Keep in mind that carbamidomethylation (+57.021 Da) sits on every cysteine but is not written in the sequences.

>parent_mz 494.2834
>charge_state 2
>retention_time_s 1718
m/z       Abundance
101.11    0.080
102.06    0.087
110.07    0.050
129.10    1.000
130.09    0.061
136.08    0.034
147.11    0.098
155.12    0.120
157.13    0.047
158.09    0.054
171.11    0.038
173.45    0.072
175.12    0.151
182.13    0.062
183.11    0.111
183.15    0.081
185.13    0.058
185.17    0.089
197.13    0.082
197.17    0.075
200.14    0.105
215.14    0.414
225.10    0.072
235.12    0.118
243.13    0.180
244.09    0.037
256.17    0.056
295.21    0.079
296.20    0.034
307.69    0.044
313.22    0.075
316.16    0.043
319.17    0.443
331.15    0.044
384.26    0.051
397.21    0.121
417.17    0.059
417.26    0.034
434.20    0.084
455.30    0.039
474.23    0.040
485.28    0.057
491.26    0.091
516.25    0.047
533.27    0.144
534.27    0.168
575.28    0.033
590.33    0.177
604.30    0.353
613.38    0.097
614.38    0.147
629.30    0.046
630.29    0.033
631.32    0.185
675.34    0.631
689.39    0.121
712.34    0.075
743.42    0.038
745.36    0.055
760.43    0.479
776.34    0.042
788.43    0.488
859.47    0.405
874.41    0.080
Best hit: KAIAAVDSGR (prob. 99%)
Modified residues: none
Elemental formula: C41H74N14O14
Calculated monoisotopic mass: 986.5509 Da
Bond coverage: 8 of 9
Organism: Fusobacterium nucleatum
Neutral mass: 986.552 Da
Order taken from the database: S8-G9
Matched peaks:
175.12 → y1
319.17 → y3
434.20 → y4
533.27 → y5
604.30 → y6
675.34 → y7
788.43 → y8
859.47 → y9
200.14 → b2
313.22 → b3
384.26 → b4
455.30 → b5
158.09 → y1-NH3
417.17 → y4-NH3
182.13 → b2-H2O
183.11 → b2-NH3
295.21 → b3-H2O
296.20 → b3-NH3
101.11 → a1
485.28 → precursor-H2O²⁺
157.13 → int AI-CO
171.11 → int AV
185.13 → int AI
256.17 → int AIA

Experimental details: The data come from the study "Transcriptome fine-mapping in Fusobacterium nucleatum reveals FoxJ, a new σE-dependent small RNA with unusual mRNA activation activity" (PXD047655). Sampled organism(s): Fusobacterium nucleatum subsp. nucleatum ATCC 23726. Sample conditions: strain: ATCC 23726; material: cells; genome: NZ_CP028109.1. Proteolysis was carried out with trypsin. Spectra were acquired by HCD fragmentation; the instrument was Orbitrap Fusion.